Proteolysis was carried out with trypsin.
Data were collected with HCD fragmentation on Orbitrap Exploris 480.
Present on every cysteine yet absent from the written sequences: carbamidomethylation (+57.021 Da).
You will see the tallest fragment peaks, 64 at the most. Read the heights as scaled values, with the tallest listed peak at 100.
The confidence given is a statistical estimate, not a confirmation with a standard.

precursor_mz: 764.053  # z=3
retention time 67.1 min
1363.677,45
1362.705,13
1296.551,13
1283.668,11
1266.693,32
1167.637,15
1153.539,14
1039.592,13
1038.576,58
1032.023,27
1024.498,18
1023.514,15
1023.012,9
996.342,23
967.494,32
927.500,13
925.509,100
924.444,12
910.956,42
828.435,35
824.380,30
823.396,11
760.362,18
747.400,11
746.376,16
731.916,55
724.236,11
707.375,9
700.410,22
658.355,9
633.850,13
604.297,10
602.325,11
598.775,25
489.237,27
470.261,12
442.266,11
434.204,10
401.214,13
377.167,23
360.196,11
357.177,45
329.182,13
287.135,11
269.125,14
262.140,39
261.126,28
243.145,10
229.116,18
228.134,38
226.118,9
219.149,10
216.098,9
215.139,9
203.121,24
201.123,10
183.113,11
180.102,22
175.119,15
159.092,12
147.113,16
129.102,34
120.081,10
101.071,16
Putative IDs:
  AGVEITNNKPIEVTGYNIN(+0.98)DK [very high, 98%]
Formula: C99H160N26O36 | Calculated mass: 2289.1489 Da | Intensity explained: 38% | Backbone bonds with an ion: 11 of 20 | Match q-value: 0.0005 | Neutral mass: 2289.137 Da
Marked peaks: 101.071 is a2+ | 129.102 is y1-H2O+ | 147.113 is y1+ | 228.134 is b3+ | 262.140 is y2+ | 329.182 is a4+ | 357.177 is b4+ | 377.167 is y3+ | 442.266 is a5+ | 470.261 is b5+ | 604.297 is y5+ | 824.380 is y7+ | 910.956 is y16++ | 927.500 is b9+ | 967.494 is y17++ | 1023.012 is y18-H2O++ | 1023.514 is y18-NH3++ | 1024.498 is y9+ | 1032.023 is y18++ | 1153.539 is y10+ | 1363.677 is y12+